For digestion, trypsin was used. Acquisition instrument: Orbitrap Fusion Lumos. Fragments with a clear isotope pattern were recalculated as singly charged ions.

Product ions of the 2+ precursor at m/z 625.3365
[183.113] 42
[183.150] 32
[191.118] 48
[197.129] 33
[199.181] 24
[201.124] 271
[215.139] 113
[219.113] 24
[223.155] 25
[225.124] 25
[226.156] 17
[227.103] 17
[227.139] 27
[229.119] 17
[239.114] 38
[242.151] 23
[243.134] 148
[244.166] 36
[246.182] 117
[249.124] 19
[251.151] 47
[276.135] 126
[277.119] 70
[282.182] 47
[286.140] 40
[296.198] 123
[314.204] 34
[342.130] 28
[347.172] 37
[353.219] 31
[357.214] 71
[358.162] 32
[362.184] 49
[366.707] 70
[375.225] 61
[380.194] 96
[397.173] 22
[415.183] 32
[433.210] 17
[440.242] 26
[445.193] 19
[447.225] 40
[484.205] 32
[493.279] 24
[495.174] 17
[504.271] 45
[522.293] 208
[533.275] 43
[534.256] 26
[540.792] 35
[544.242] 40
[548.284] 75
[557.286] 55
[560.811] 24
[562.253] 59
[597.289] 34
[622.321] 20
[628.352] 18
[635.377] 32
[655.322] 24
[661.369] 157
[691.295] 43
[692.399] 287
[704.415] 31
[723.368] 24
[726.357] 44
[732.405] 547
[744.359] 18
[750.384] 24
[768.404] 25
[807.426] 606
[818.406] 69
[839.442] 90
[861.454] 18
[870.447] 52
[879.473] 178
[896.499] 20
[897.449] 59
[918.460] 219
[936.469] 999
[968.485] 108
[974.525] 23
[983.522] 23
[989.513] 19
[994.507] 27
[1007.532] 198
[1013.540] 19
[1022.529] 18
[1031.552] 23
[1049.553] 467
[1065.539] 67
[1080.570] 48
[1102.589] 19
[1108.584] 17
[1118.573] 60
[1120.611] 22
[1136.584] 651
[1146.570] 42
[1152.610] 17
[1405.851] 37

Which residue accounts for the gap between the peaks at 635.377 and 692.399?
Gap: 57.022 | Match: glycine (G) | Residue mass: 57.021

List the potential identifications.
* LSIEDGIFEVK (prob. 99%)

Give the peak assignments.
[(246.182, "y2"), (375.225, "y3"), (522.293, "y4"), (635.377, "y5"), (692.399, "y6"), (807.426, "y7"), (936.469, "y8"), (1049.553, "y9"), (1136.584, "y10"), (201.124, "b2"), (314.204, "b3"), (357.214, "y3-H2O"), (918.460, "y8-H2O"), (1031.552, "y9-H2O"), (1118.573, "y10-H2O"), (183.113, "b2-H2O"), (296.198, "b3-H2O"), (597.289, "b6-H2O"), (215.139, "IE-CO internal"), (225.124, "IE-H2O internal"), (229.119, "EV internal"), (243.134, "IE internal"), (249.124, "FE-CO internal"), (277.119, "FE internal"), (286.140, "DGI internal"), (358.162, "IED internal"), (415.183, "IEDG internal"), (433.210, "DGIF internal"), (445.193, "SIED internal"), (447.225, "GIFE internal")]

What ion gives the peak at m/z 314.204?
m/z 314.204 corresponds to b3, i.e. the first 3 residues (LSI), charge 1+.

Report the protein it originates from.
Heat shock protein SSA1 (SSA1, P10591), residues 207 to 217 (other genes whose proteins hold it: 1).

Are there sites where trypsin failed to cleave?
Missed cleavages: none.

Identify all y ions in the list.
y2, y3, y4, y5, y6, y7, y8, y9 and y10.